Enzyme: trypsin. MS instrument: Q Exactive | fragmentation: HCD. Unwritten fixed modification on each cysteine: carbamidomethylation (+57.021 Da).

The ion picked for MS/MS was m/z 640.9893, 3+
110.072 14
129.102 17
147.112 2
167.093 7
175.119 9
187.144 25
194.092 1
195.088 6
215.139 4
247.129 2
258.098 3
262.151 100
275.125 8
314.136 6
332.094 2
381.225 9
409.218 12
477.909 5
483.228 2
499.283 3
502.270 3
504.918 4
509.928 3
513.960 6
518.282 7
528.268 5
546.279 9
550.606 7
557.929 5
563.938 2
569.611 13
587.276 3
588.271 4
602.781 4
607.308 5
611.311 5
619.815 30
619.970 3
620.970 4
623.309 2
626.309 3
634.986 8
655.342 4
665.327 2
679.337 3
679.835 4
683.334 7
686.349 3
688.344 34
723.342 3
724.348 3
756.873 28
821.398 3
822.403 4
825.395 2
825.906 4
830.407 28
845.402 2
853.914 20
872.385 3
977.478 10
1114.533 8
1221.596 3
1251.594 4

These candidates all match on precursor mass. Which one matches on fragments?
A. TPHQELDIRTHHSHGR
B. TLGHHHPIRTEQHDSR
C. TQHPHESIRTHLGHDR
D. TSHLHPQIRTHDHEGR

TLGHHHPIRTEQHDSR, listed as B.

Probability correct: 0.99
Peaks accounted for: 262.15 y2 | 688.34 y11(2+) | 619.82 y10(2+) | 830.41 b14(2+) | 756.87 y12(2+) | 187.14 a2 | 853.91 y14(2+) | 110.07 H immonium | 569.61 y14(3+) | 409.22 b4 | 175.12 y1 | 546.28 b5 | 381.23 a4 | 634.99 p-H2O(3+) | 275.13 internal HH | 518.28 a5 | 167.09 internal GH-CO | 683.33 b6 | 550.61 y13(3+) | 195.09 internal GH | 607.31 y15(3+) | 528.27 b5-H2O | 679.84 y11-NH3(2+) | 215.14 b2 | 655.34 a6 | 679.34 y11-H2O(2+) | 872.39 y7 | 821.40 b14-H2O(2+) | 1221.60 y10-NH3 | 665.33 b6-H2O | 845.40 y14-NH3(2+) | 247.13 internal HH-CO | 825.40 y13(2+)